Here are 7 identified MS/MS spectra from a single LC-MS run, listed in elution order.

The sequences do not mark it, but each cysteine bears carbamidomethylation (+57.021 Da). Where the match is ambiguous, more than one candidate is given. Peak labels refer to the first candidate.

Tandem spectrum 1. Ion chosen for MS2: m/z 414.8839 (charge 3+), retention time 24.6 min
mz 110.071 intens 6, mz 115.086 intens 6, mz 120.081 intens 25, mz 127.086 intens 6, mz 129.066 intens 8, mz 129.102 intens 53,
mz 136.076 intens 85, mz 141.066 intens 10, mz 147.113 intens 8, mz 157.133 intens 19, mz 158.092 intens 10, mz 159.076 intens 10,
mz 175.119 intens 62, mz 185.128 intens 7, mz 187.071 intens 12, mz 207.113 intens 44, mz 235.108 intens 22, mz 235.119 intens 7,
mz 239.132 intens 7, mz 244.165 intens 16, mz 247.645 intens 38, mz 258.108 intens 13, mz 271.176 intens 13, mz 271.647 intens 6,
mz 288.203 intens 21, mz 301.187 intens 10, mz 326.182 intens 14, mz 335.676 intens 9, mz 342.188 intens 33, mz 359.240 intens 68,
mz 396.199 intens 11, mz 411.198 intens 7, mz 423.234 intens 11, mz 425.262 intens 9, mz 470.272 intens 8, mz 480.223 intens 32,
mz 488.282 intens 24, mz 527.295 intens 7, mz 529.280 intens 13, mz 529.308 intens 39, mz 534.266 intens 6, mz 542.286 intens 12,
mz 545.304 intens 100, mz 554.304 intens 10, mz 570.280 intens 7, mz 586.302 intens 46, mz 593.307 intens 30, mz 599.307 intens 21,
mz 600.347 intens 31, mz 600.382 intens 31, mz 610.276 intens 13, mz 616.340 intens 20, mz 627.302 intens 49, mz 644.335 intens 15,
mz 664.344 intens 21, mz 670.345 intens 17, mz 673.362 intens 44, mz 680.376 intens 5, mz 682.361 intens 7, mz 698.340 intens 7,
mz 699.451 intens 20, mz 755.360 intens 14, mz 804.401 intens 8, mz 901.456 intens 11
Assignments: 175.119: y(1)+, 288.203: y(2)+, 359.240: y(3)+, 488.282: y(4)+, 545.304: y(5)+, 616.340: y(6)+, 673.362: y(7)+, 804.401: y(8)+, 901.456: y(9)+, 529.280: y(10)++, 586.302: y(11)++, 342.188: b(3)+, 570.280: b(5)+, 627.302: b(6)+, 698.340: b(7)+, 755.360: b(8)+, 271.176: y(2)-NH3+, 470.272: y(4)-H2O+, 527.295: y(5)-H2O+, 610.276: b(6)-NH3+, 158.092: a(2)+, 542.286: a(5)+, 599.307: a(6)+, 670.345: a(7)+, 129.066: internal-GA, 157.133: internal-AL-CO, 159.076: internal-GE-CO, 185.128: internal-AL, 187.071: internal-GE, 258.108: internal-AGE
Possible identities:
* ANRPMGAGEALR [99%]

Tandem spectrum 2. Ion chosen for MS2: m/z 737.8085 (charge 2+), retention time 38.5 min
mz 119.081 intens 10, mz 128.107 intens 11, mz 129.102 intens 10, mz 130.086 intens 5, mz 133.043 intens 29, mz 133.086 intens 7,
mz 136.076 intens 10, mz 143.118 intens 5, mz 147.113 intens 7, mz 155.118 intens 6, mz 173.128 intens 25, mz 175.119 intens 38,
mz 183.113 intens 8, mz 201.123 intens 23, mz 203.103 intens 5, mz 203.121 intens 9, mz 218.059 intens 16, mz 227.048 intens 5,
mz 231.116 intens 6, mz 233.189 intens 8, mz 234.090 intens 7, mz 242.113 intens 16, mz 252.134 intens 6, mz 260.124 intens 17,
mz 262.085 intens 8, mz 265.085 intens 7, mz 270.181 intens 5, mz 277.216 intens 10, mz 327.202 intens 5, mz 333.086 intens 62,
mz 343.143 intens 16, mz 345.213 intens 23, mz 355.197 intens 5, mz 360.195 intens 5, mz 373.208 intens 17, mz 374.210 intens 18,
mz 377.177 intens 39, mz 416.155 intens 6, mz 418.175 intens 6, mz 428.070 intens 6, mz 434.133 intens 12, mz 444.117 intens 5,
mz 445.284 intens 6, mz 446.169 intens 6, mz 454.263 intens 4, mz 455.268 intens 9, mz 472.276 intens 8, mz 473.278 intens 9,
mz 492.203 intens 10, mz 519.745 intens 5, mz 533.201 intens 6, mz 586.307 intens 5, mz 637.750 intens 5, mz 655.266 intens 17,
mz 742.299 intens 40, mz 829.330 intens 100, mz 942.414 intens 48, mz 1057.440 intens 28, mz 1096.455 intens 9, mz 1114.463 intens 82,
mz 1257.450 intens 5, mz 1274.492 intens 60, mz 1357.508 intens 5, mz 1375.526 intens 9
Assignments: 175.119: y(1)+, 377.177: y(3)+, 492.203: y(4)+, 655.266: y(5)+, 742.299: y(6)+, 829.330: y(7)+, 942.414: y(8)+, 1057.440: y(9)+, 1114.463: y(10)+, 1274.492: y(11)+, 637.750: y(11)++, 201.123: b(2)+, 418.175: b(4)+, 533.201: b(5)+, 1096.455: y(10)-H2O+, 183.113: b(2)-H2O+, 343.143: b(3)-H2O+, 173.128: a(2)+, 218.059: internal-CG, 234.090: internal-TC-CO, 262.085: internal-TC, 333.086: internal-CGD, 434.133: internal-TCGD, 446.169: internal-CGDL, 133.043: imm. C(cam), 136.076: imm. Y
Possible identities:
* VTCGDLSSYDSDR [99%]

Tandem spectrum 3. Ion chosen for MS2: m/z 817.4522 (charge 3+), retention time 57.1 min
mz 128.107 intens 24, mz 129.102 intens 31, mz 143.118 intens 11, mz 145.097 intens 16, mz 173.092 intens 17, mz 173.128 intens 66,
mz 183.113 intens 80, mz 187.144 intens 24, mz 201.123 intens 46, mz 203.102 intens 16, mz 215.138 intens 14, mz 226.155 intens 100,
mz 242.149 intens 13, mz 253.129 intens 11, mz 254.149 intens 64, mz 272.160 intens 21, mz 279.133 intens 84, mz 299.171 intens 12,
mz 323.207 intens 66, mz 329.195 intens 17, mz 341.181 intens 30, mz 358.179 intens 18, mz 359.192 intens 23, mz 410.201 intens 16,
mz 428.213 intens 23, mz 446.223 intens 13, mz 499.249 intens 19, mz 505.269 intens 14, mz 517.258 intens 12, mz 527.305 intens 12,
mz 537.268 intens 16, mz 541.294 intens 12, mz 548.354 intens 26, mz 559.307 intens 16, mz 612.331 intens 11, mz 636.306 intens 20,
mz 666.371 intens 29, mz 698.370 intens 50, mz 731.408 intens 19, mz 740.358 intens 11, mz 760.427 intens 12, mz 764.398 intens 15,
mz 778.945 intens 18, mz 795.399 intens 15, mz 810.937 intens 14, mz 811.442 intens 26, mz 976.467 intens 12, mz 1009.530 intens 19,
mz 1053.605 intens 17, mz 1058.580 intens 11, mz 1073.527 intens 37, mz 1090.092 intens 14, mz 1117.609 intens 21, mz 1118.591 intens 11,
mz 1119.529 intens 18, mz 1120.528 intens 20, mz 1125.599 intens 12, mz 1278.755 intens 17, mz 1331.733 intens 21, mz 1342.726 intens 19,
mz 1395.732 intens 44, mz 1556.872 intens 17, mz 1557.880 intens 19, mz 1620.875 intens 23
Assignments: 279.133: y(2)+, 636.306: y(5)+, 764.398: y(6)+, 976.467: y(8)+, 1073.527: y(9)+, 537.268: y(9)++, 1395.732: y(12)+, 698.370: y(12)++, 1620.875: y(14)+, 810.937: y(14)++, 1090.092: y(20)++, 1125.599: y(21)++, 201.123: b(2)+, 272.160: b(3)+, 359.192: b(4)+, 446.223: b(5)+, 1009.530: y(9)-CH4SO+, 505.269: y(9)-CH4SO++, 1331.733: y(12)-CH4SO+, 666.371: y(12)-CH4SO++, 1556.872: y(14)-CH4SO+, 778.945: y(14)-CH4SO++, 183.113: b(2)-H2O+, 254.149: b(3)-H2O+, 341.181: b(4)-H2O+, 428.213: b(5)-H2O+, 173.128: a(2)+, 811.442: p-H2O+++, 145.097: internal-TA-CO, 173.092: internal-TA, 187.144: internal-IT-CO, 215.138: internal-IT, 226.155: internal-PK, 323.207: internal-PKP, 358.179: internal-PLM[Oxidation], 548.354: internal-PKPPK, 1557.880: y(14)-CH4SO+ isotope
Possible identities:
* VTASSGITIPKPPKPPDKPLM[Oxidation]PY [95%]

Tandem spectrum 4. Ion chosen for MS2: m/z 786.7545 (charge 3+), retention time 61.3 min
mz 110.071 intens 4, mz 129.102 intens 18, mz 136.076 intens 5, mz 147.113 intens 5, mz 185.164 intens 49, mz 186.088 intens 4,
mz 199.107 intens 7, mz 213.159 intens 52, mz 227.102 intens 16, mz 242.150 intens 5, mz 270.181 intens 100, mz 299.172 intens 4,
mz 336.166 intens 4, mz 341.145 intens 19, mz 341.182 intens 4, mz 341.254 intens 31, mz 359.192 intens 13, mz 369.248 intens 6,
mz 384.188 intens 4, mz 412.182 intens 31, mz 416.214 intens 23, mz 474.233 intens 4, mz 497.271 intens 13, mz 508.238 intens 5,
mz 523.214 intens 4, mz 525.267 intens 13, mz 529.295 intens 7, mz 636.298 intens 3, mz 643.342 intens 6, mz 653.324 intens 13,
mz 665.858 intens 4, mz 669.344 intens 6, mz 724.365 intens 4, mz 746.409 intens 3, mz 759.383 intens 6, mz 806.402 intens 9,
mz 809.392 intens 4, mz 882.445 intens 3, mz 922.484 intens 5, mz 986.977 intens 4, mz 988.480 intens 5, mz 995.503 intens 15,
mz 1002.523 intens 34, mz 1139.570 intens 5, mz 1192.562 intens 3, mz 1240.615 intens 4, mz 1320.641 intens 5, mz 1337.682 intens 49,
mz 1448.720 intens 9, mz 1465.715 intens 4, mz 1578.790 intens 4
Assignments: 147.113: y(1)+, 359.192: y(3)+, 416.214: y(4)+, 529.295: y(5)+, 643.342: y(6)+, 806.402: y(7)+, 1002.523: y(9)+, 1139.570: y(10)+, 1337.682: y(12)+, 669.344: y(12)++, 995.503: y(18)++, 213.159: b(2)+, 270.181: b(3)+, 369.248: b(4)+, 129.102: y(1)-H2O+, 341.182: y(3)-H2O+, 1448.720: y(13)-NH3+, 724.365: y(13)-H2O++, 185.164: a(2)+, 341.254: a(4)+, 186.088: internal-NA, 199.107: internal-PT, 227.102: internal-PE, 242.150: internal-LQ, 299.172: internal-NAL, 336.166: internal-PTH, 341.145: internal-PEN, 412.182: internal-PENA, 474.233: internal-PVYN, 525.267: internal-PENAL, 653.324: internal-PENALQ, 110.071: imm. H, 136.076: imm. Y
Possible identities:
* VLGVPENALQPTHPVYNIGPDK [99%]

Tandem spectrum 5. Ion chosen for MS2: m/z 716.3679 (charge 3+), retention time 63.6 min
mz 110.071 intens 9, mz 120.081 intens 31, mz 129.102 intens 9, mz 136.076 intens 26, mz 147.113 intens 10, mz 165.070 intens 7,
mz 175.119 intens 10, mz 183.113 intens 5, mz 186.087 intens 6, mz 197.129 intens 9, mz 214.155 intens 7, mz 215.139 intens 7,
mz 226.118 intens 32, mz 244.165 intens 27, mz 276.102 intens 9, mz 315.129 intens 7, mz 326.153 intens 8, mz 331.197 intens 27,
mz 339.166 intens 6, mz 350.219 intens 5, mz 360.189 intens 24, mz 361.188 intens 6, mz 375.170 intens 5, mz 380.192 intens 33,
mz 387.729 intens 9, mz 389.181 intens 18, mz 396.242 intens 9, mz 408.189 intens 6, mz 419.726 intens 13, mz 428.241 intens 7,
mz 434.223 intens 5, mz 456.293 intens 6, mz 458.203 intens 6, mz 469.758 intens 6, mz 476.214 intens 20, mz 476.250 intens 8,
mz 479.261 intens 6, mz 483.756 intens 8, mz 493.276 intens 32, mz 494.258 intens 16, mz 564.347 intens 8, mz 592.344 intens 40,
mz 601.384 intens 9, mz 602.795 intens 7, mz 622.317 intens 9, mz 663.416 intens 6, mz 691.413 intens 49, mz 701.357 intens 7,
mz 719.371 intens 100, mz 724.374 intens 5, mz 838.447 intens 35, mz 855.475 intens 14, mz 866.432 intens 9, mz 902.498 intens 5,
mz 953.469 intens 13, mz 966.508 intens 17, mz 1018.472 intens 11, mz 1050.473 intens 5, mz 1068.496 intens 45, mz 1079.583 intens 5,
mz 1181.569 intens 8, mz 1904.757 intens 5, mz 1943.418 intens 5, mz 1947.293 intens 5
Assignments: 147.113: y(1)+, 244.165: y(2)+, 331.197: y(3)+, 494.258: y(4)+, 622.317: y(5)+, 719.371: y(6)+, 360.189: y(6)++, 866.432: y(7)+, 953.469: y(8)+, 1068.496: y(9)+, 380.192: b(3)+, 493.276: b(4)+, 592.344: b(5)+, 691.413: b(6)+, 838.447: b(7)+, 419.726: b(7)++, 966.508: b(8)+, 483.756: b(8)++, 1079.583: b(9)+, 129.102: y(1)-H2O+, 476.250: y(4)-H2O+, 701.357: y(6)-H2O+, 215.139: a(2)+, 564.347: a(5)+, 663.416: a(6)+, 226.118: internal-PQ, 276.102: internal-M[Oxidation]Q, 350.219: internal-HLV, 375.170: internal-VM[Oxidation]Q, 389.181: internal-M[Oxidation]QI, 476.214: internal-PQYS, 479.261: internal-EHLV, 110.071: imm. H, 120.081: imm. F, 136.076: imm. Y
Possible identities:
* LEHLVVM[Oxidation]QIDSFPQYSPK [99%]

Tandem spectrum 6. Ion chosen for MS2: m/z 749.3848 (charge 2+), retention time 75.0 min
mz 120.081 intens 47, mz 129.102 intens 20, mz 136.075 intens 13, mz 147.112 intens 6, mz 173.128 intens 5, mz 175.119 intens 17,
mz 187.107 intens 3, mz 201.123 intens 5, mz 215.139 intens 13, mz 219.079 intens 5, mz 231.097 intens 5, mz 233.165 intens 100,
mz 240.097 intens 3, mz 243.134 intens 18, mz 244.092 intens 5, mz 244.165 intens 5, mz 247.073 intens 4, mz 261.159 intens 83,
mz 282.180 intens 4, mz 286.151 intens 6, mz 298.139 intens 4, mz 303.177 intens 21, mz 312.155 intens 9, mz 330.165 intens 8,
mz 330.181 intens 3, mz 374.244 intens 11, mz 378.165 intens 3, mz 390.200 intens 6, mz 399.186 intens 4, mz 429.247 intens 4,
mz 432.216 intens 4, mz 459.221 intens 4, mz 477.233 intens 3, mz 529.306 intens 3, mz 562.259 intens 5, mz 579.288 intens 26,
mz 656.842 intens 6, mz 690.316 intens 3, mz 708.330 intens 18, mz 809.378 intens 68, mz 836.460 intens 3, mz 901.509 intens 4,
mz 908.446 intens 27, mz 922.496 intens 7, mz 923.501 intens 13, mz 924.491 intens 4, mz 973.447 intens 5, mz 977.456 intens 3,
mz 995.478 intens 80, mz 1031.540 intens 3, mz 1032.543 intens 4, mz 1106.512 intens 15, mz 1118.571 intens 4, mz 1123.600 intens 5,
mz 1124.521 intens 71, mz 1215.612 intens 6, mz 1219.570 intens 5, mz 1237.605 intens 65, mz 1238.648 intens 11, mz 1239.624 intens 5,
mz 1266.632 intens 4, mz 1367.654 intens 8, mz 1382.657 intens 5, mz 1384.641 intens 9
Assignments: 175.119: y(1)+, 303.177: y(2)+, 432.216: y(3)+, 579.288: y(4)+, 708.330: y(5)+, 809.378: y(6)+, 908.446: y(7)+, 995.478: y(8)+, 1124.521: y(9)+, 1237.605: y(10)+, 261.159: b(2)+, 374.244: b(3)+, 286.151: y(2)-NH3+, 562.259: y(4)-NH3+, 690.316: y(5)-H2O+, 1106.512: y(9)-H2O+, 1367.654: y(11)-NH3+, 233.165: a(2)+, 173.128: internal-VT-CO, 187.107: internal-SV, 201.123: internal-VT, 215.139: internal-LE-CO, 231.097: internal-TE, 243.134: internal-LE, 312.155: internal-LES-H2O, 330.165: internal-LES, 378.165: internal-TEF, 390.200: internal-FLE, 477.233: internal-FLES, 120.081: imm. F
Possible identities:
* LFLESVTEFEQR [99%]

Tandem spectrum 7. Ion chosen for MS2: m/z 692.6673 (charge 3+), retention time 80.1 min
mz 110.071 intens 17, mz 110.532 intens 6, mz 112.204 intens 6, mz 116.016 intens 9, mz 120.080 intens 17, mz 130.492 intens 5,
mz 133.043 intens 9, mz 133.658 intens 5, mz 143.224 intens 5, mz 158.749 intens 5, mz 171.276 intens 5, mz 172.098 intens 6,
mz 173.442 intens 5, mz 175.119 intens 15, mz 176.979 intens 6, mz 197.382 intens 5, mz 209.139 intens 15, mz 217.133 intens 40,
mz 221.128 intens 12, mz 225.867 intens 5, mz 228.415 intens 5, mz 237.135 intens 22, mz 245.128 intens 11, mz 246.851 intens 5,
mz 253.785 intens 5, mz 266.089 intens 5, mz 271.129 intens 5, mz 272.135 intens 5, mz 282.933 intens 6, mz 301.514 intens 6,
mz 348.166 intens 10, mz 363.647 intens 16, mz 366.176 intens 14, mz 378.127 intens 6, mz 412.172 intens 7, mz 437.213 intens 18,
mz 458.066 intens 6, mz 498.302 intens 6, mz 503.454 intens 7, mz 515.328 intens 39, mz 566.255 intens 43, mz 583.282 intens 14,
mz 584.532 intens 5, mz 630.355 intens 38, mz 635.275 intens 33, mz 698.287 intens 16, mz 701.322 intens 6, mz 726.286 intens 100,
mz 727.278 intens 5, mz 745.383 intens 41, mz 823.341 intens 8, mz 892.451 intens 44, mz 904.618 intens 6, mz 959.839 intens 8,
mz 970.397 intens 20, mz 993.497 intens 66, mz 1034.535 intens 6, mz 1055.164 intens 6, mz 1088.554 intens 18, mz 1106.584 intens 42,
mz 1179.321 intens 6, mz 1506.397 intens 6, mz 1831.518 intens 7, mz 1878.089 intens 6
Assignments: 175.119: y(1)+, 515.328: y(4)+, 630.355: y(5)+, 745.383: y(6)+, 892.451: y(7)+, 993.497: y(8)+, 1106.584: y(9)+, 237.135: b(2)+, 366.176: b(3)+, 437.213: b(4)+, 566.255: b(5)+, 726.286: b(6)+, 363.647: b(6)++, 823.341: b(7)+, 412.172: b(7)++, 970.397: b(8)+, 272.135: y(2)-NH3+, 498.302: y(4)-NH3+, 348.166: b(3)-H2O+, 209.139: a(2)+, 698.287: a(6)+, 217.133: internal-PF-CO, 245.128: internal-PF, 378.127: internal-FDD, 110.071: imm. H, 120.080: imm. F, 133.043: imm. C(cam)
Possible identities:
* HVEAECPFLTFDDLLNR [99%]

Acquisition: Sample source (organism): Homo sapiens. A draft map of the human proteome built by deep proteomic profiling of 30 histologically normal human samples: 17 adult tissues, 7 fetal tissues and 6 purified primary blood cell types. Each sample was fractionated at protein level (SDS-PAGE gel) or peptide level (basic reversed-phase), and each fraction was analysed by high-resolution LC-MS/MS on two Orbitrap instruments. Experimental condition: clinical group: histologically normal; time: adult; material: B cells; extract: basic reversed-phase peptide fractionation; method: basic reversed-phase fractionation, LTQ Orbitrap Elite; fraction: 19. The fragments were produced by HCD.